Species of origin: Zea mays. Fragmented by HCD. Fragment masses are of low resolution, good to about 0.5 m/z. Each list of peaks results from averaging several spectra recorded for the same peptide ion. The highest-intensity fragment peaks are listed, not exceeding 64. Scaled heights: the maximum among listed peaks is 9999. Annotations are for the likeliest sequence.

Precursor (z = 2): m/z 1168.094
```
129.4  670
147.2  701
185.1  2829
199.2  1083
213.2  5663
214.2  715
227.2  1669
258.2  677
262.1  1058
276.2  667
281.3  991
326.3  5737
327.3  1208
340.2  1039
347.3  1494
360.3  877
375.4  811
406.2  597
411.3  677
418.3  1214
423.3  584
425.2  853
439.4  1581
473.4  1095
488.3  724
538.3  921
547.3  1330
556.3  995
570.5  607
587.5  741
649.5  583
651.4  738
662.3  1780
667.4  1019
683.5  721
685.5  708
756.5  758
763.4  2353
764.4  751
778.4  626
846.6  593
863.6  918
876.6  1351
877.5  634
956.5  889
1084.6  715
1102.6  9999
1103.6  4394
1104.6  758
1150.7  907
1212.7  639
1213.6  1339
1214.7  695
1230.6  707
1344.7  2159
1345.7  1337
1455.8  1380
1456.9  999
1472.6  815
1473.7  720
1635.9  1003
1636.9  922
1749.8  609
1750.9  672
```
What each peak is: 147.2 is y1 +K; 276.2 is y2 +E; 347.3 is y3 +A; 418.3 is y4 +A; 547.3 is y5 +E; 662.3 is y6 +D; 763.4 is y7 +T; 876.6 is y8 +L; 1102.6 is y10 +PE; 1230.6 is y11 +Q; 1344.7 is y12 +N; 1472.6 is y13 +Q; 1635.9 is y14 +Y; 1749.8 is y15 +N; 213.2 is b2 +VI; 326.3 is b3 +I; 439.4 is b4 +I; 863.6 is b7 +FNY; 258.2 is y2-18; 1084.6 is y10-18; 1212.7 is y11-18; 1213.6 is y11-17; 1455.8 is y13-17; 683.5 is b6-17; 846.6 is b7-17; 185.1 is a2; 411.3 is a4; 764.4 is y7 13C; 877.5 is y8 13C; 1103.6 is y10 13C; 1214.7 is y11-17 13C; 1345.7 is y12 13C; 1456.9 is y13-17 13C; 1473.7 is y13 13C; 1636.9 is y14 13C; 1750.9 is y15 13C
First choice: VIIIFNYQNQPELTDEAAEK (prob. 99%)
Mods: none
Chemical formula: C105H163N25O35
Calculated mass: 2334.1743 Da
Backbone bonds with an ion: 17 of 19
Residues the ladder does not order: V1-I2, P11-E12